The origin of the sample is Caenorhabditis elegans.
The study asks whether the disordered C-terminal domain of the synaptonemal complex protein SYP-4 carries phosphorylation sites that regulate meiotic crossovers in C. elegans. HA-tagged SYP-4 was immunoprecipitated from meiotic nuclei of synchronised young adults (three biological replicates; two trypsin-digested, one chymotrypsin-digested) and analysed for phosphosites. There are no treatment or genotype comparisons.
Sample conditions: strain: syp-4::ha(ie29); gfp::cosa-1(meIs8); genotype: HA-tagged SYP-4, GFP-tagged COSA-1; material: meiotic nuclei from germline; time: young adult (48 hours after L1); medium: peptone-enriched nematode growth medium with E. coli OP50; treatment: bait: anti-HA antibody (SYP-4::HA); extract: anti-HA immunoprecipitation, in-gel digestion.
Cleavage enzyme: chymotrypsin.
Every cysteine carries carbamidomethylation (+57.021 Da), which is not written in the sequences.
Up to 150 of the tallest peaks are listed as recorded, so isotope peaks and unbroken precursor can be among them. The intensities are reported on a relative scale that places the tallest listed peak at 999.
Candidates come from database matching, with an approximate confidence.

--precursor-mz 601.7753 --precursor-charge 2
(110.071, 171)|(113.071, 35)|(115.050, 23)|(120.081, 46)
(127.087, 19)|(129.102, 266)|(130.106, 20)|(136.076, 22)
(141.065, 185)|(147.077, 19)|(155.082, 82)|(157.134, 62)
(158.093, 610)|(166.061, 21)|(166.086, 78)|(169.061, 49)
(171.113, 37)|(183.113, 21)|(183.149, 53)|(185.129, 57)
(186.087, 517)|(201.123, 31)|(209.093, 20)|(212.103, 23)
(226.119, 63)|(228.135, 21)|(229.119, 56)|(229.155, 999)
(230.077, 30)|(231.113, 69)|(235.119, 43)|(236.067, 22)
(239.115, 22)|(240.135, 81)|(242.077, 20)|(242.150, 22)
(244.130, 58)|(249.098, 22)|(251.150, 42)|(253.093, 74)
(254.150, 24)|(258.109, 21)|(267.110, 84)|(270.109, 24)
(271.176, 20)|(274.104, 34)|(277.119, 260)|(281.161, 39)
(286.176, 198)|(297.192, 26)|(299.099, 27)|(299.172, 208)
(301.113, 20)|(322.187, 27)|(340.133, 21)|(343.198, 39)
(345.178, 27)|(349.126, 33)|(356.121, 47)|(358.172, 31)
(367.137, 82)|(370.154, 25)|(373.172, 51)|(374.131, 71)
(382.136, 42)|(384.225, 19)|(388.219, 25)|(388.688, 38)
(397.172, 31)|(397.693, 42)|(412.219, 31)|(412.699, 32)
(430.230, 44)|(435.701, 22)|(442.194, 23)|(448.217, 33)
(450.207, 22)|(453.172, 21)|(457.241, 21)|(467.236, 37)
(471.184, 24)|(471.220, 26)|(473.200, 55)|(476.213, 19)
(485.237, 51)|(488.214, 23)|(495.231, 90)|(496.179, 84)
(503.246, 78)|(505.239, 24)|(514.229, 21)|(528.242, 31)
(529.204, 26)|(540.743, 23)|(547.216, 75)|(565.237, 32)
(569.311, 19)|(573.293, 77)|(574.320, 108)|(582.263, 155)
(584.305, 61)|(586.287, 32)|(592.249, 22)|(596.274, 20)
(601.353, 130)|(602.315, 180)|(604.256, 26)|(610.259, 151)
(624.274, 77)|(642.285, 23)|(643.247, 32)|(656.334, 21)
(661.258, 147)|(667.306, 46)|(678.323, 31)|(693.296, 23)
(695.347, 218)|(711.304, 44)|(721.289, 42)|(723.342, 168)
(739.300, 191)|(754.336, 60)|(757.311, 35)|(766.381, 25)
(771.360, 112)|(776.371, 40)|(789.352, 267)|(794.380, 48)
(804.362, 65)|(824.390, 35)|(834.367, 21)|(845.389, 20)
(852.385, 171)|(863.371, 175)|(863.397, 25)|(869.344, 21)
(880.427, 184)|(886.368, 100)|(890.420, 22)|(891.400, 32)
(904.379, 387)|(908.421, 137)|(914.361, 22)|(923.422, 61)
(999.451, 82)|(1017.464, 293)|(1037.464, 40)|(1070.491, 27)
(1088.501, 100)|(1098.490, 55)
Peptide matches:
1. NALDKNDHEF (99%)
Chemical formula: C51H75N15O19; Theoretical neutral mass: 1201.5364 Da; Intensity explained: 40%; Cleavages seen: 9 of 9; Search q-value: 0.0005; From protein: Mitochondrial Ribosomal Protein, Small (mrps-22, Q9U3Q0); Location: 191-200; Protein's organism: Caenorhabditis elegans; Neutral mass: 1201.536 Da; Residues whose order the peaks leave open: none
Explained peaks: 166.09: y1, 547.22: y4, 661.26: y5, 789.35: y6, 904.38: y7, 1017.46: y8, 1088.50: y9, 186.09: b2, 299.17: b3, 656.33: b6, 771.36: b7, 908.42: b8, 1037.46: b9, 277.12: y2-H2O, 529.20: y4-H2O, 643.25: y5-H2O, 886.37: y7-H2O, 999.45: y8-H2O, 1070.49: y9-H2O, 169.06: b2-NH3, 281.16: b3-H2O, 397.17: b4-NH3, 754.34: b7-NH3, 890.42: b8-H2O, 891.40: b8-NH3, 158.09: a2, 271.18: a3, 880.43: a8, 358.17: int. DKN, 367.14: int. NDH, 382.14: int. DHE, 473.20: int. DKND, 495.23: int. KNDH, 496.18: int. NDHE, 110.07: imm(H), 120.08: imm(F)